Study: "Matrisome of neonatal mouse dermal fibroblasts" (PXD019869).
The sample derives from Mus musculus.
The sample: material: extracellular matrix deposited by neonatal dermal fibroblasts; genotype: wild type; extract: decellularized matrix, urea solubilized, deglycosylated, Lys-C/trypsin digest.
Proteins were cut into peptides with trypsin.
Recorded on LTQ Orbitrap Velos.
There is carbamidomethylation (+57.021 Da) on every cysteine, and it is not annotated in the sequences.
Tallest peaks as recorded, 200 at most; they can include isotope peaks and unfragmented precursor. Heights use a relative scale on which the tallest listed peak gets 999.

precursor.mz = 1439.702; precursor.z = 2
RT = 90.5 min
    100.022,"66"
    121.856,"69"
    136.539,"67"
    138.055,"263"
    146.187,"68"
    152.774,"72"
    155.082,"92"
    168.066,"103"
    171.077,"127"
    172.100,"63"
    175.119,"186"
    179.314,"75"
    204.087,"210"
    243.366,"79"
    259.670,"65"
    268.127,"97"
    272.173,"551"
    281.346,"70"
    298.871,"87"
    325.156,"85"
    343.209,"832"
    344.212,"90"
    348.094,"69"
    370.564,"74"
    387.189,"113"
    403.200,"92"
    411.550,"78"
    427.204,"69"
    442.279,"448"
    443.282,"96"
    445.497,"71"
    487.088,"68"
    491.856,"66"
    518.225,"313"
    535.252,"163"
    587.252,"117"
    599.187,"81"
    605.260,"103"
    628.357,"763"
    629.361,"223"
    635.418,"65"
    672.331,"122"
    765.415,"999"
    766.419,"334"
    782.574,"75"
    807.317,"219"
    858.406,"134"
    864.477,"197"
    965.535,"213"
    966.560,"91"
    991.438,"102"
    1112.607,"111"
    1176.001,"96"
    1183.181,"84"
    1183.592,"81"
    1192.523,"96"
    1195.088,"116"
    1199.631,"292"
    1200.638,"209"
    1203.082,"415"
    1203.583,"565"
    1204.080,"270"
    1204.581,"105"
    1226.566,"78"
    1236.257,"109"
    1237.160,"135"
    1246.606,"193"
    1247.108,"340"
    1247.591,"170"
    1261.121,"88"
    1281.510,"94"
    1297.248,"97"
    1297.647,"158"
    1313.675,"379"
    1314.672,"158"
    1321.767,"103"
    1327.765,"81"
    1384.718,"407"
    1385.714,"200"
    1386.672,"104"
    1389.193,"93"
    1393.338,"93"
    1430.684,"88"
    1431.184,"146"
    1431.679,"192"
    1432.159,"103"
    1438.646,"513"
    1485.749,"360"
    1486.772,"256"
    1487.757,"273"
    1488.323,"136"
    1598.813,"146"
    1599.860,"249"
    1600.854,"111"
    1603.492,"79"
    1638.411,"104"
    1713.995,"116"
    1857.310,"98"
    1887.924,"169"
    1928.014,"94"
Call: TGLDSPTGFDSSDITANSFTVHWVAPR (probable, 90%)
Monoisotopic mass: 2877.3570 Da
Share of listed intensity explained: 59%
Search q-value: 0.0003
Source protein: Fibronectin (Fn1, P11276)
Taxon: Mus musculus
Neutral mass: 2877.389 Da
Order not shown by the fragments: T1-D4, P6-T7, G8-D10, S11-I14
Matched peaks:
  175.119 y1 +R
  272.173 y2 +P
  343.209 y3 +A
  442.279 y4 +V
  628.357 y5 +W
  765.415 y6 +H
  864.477 y7 +V
  965.535 y8 +T
  1112.607 y9 +F
  1199.631 y10 +S
  1313.675 y11 +N
  1384.718 y12 +A
  1485.749 y13 +T
  1887.924 y17
  1203.082 y22²⁺
  1246.606 y23²⁺ +S
  387.189 b4
  672.331 b7 +SPT
  991.438 b10 +GFD
  858.406 b9-H2O
  1430.684 precursor-H2O²⁺
  403.200 internal-PTGF
  518.225 internal-PTGFD
  605.260 internal-PTGFDS
  344.212 y3 13C
  443.282 y4 13C
  629.361 y5 13C
  766.419 y6 13C
  1200.638 y10 13C
  1203.583 y22²⁺ 13C
  1204.080 y22²⁺ 13C2
  1204.581 y22²⁺ 13C3
  1247.108 y23²⁺ 13C
  1314.672 y11 13C
  1385.714 y12 13C
  1431.184 precursor-H2O²⁺ 13C
  1431.679 precursor-H2O²⁺ 13C2